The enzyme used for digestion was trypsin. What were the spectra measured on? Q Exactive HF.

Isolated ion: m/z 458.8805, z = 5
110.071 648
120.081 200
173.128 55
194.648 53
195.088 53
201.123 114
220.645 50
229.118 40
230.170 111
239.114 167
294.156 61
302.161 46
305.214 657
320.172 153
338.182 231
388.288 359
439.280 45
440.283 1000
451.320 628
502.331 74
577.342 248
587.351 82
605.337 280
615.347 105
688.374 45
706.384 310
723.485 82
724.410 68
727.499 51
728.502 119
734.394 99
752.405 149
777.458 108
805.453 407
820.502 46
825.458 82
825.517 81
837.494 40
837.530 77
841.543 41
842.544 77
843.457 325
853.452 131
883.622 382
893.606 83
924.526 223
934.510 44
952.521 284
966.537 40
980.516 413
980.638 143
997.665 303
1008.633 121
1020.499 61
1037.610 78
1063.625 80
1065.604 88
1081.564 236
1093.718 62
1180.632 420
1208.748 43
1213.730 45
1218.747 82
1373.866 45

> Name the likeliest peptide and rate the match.
[TMTpro]-VTHYFIDLNK[TMTpro]K[TMTpro] (confidence 0.99)

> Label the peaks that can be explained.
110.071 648 [imm. H]
120.081 200 [imm. F]
173.128 55 [?]
194.648 53 [?]
195.088 53 [?]
201.123 114 [?]
220.645 50 [?]
229.118 40 [?]
230.170 111 [?]
239.114 167 [?]
294.156 61 [?]
302.161 46 [?]
305.214 657 [intact tag]
320.172 153 [?]
338.182 231 [?]
388.288 359 [?]
439.280 45 [?]
440.283 1000 [?]
451.320 628 [y1]
502.331 74 [?]
577.342 248 [?]
587.351 82 [?]
605.337 280 [?]
615.347 105 [?]
688.374 45 [?]
706.384 310 [?]
723.485 82 [?]
724.410 68 [?]
727.499 51 [?]
728.502 119 [?]
734.394 99 [?]
752.405 149 [?]
777.458 108 [a4]
805.453 407 [b4]
820.502 46 [?]
825.458 82 [?]
825.517 81 [?]
837.494 40 [?]
837.530 77 [?]
841.543 41 [?]
842.544 77 [?]
843.457 325 [?]
853.452 131 [?]
883.622 382 [y2]
893.606 83 [?]
924.526 223 [a5]
934.510 44 [b5-H2O]
952.521 284 [b5]
966.537 40 [?]
980.516 413 [?]
980.638 143 [y3-NH3]
997.665 303 [y3]
1008.633 121 [?]
1020.499 61 [?]
1037.610 78 [a6]
1063.625 80 [?]
1065.604 88 [b6]
1081.564 236 [?]
1093.718 62 [y4-NH3]
1180.632 420 [b7]
1208.748 43 [y5-NH3]
1213.730 45 [?]
1218.747 82 [?]
1373.866 45 [?]

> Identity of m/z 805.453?
The m/z 805.453 peak is b4, meaning the first 4 residues (VTHY), charge 1+.

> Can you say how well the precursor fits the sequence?
The calculated m/z comes out at 458.8806, for an error of -0.2 ppm.

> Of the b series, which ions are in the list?
b4, b5, b6 and b7.